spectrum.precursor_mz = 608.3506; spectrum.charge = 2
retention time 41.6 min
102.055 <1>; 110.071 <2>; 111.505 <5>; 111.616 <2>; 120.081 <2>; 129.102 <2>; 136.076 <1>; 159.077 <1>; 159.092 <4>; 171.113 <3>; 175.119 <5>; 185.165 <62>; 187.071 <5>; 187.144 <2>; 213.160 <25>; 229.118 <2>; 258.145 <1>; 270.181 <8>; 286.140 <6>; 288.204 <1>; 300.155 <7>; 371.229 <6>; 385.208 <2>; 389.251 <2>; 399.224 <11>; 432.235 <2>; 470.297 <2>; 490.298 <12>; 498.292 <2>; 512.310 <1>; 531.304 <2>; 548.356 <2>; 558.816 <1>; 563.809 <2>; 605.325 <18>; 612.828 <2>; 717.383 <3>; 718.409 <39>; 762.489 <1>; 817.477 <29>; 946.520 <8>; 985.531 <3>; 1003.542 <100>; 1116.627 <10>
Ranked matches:
1. VLGEVLDTTLR | secure
Molecular formula: C53H94N14O18; Protein match: Valine--tRNA ligase (valS, A0A126Y7S9); Location: 675-685; Measured neutral mass: 1214.687 Da
Fragment annotation: 175.119 (y1), 288.204 (y2), 389.251 (y3), 490.298 (y4), 605.325 (y5), 718.409 (y6), 817.477 (y7), 946.520 (y8), 1003.542 (y9), 1116.627 (y10), 558.816 (y10(2+)), 213.160 (b2), 270.181 (b3), 399.224 (b4), 498.292 (b5), 985.531 (y9-H2O), 185.165 (a2), 371.229 (a4), 470.297 (a5), 159.077 (internal GE-CO), 171.113 (internal LG), 187.071 (internal GE), 229.118 (internal EV), 286.140 (internal GEV), 300.155 (internal LGE), 102.055 (imm E)

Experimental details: The peptides come from proteins digested with trypsin. Fragmentation was carried out by HCD, with Orbitrap Exploris 480 as the instrument.